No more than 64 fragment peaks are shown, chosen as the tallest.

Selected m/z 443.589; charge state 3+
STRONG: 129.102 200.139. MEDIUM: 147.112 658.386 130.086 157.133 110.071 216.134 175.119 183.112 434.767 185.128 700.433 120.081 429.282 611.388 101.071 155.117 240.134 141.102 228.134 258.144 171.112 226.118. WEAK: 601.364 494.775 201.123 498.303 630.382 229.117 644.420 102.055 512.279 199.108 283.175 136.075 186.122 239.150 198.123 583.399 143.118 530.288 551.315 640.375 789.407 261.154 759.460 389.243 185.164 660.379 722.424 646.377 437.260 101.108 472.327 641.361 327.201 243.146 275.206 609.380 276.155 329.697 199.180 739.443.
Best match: NILDSKPTANKK - secure, 99%
Modified residues: none | Theoretical neutral mass: 1327.7460 Da | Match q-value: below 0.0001 | Taxon: Homo sapiens | Observed mass: 1327.745 Da | Order taken from the database: N1-I2, S5-K6, P7-N10
Peak assignments: 101.108 = immonium K | 129.102 = y1-H2O+ | 130.086 = y1-NH3+ | 147.112 = y1+ | 200.139 = a2+ | 228.134 = b2+ | 275.206 = y2+ | 327.201 = int. KPT | 329.697 = y6++ | 437.260 = y8++ | 494.775 = y9++ | 512.279 = int. PTANK | 551.315 = y10++ | 640.375 = y6-H2O+ | 641.361 = y6-NH3+ | 658.386 = y6+

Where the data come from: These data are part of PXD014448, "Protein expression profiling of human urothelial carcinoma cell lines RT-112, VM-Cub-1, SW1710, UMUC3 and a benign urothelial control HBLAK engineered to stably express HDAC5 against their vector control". In terms of species, the sample is from Homo sapiens. Cells lysed in urea/thiourea/CHAPS buffer, proteins stacked in acrylamide gel, in-gel trypsin digestion; label-free LC-MS on Ultimate 3000 RSLC with 2 h gradient and Q Exactive Plus, data-dependent top10; MaxQuant LFQ. Recorded for this sample: strain: VM-CUB-1; material: cultured cells; genotype: HDAC5 overexpression (lentiviral); health: urothelial carcinoma; medium: DMEM GlutaMAX with 10% fetal calf serum. The proteins were cleaved with trypsin. The method of fragmentation was HCD.